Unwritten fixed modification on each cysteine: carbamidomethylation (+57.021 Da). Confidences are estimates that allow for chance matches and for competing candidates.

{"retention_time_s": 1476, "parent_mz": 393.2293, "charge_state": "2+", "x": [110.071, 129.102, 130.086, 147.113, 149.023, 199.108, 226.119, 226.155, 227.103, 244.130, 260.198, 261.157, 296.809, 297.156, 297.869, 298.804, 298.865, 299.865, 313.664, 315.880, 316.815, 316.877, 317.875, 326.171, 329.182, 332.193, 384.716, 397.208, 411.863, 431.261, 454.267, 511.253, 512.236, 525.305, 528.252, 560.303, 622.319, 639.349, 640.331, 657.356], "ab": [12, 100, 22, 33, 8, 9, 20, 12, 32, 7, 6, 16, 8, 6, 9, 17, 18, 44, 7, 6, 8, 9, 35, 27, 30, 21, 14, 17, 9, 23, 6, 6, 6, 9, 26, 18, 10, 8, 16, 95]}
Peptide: KPEVANK
Probability correct: 99%
Could also be: none
Modified residues: none
Calculated monoisotopic mass: 784.4443 Da
Precursor error: -0.3 ppm
Share of listed intensity explained: 67%
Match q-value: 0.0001
Stretches of unproven order: none
Peak identities: 129.10 -> y1-H2O, 130.09 -> y1-NH3, 147.11 -> y1, 199.11 -> int(PE-CO), 226.16 -> b2, 227.10 -> int(PE), 244.13 -> y2-NH3, 261.16 -> y2, 326.17 -> int(PEV), 329.18 -> y6++, 332.19 -> y3, 384.72 -> precursor-NH3++, 397.21 -> int(PEVA), 431.26 -> y4, 454.27 -> b4, 511.25 -> int(PEVAN), 525.31 -> b5, 560.30 -> y5, 622.32 -> b6-NH3, 639.35 -> b6, 640.33 -> y6-NH3, 657.36 -> y6

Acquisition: Sample origin: Dehalobacter restrictus. Proteolysis was carried out with trypsin. Spectra from Orbitrap Exploris 480, fragmentation method HCD.